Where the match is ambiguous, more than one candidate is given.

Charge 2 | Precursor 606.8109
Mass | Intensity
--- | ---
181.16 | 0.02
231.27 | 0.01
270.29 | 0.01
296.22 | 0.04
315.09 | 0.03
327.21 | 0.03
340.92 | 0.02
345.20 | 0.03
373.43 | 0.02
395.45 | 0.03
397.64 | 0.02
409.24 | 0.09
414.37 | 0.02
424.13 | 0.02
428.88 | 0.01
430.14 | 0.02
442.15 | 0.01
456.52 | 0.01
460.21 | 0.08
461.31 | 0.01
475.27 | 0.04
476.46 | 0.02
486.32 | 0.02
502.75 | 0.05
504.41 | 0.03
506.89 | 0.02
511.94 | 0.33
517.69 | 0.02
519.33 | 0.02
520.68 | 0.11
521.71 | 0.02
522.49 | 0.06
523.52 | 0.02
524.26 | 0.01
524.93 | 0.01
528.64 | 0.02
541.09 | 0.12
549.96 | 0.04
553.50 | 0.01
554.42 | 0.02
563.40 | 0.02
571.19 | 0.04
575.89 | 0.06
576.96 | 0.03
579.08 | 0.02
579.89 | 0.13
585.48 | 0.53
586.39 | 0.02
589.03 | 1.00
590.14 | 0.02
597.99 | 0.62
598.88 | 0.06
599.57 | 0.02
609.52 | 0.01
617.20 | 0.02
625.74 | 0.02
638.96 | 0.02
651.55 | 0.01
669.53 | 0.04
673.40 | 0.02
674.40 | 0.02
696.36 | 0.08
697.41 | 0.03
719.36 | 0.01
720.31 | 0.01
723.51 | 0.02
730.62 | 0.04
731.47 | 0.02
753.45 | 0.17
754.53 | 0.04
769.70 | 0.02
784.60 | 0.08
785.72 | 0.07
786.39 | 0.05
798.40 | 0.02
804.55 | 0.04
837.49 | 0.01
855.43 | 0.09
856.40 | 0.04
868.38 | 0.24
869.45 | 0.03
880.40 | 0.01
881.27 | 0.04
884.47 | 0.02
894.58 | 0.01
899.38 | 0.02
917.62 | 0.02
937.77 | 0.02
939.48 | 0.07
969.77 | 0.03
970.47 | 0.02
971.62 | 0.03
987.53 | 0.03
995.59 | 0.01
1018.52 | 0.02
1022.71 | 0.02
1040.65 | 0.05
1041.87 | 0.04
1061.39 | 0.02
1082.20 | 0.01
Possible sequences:
- ATTADGSSILDR[Label:13C(6)] | confident
Error: -1.4 ppm | Cleavages seen: 7 of 11 | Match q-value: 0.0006 | Protein match: COP9 signalosome complex subunit 4 (Cops4, O88544) | Position in protein: 291-302 | Taxon: Mus musculus | Measured neutral mass: 1211.607 Da | Residues the ladder does not order: A1-T2, S7-I9, D11-R12
Fragment assignments:
296.22,y2
409.24,y3
696.36,y6
753.45,y7
868.38,y8
939.48,y9
1040.65,y10
520.68,y10^2
345.20,b4
460.21,b5
504.41,y4-H2O
511.94,y10-H2O^2
327.21,b4-H2O
786.39,b9-H2O
899.38,b10-H2O
597.99,p-H2O^2
461.31,b5 isotope
697.41,y6 isotope
754.53,y7 isotope
869.45,y8 isotope

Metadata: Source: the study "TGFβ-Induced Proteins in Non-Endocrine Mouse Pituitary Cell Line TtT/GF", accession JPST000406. The analysed material came from Mus musculus. The sample: strain: TtT/GF; material: cultured cells; silac mix: vehicle (light) and SB431542 TGFβ receptor I inhibitor (heavy); fraction: fraction 2. Proteolysis was carried out with trypsin. Instrument = LTQ Orbitrap. Low-resolution MS/MS; allow 0.5 m/z on fragment masses.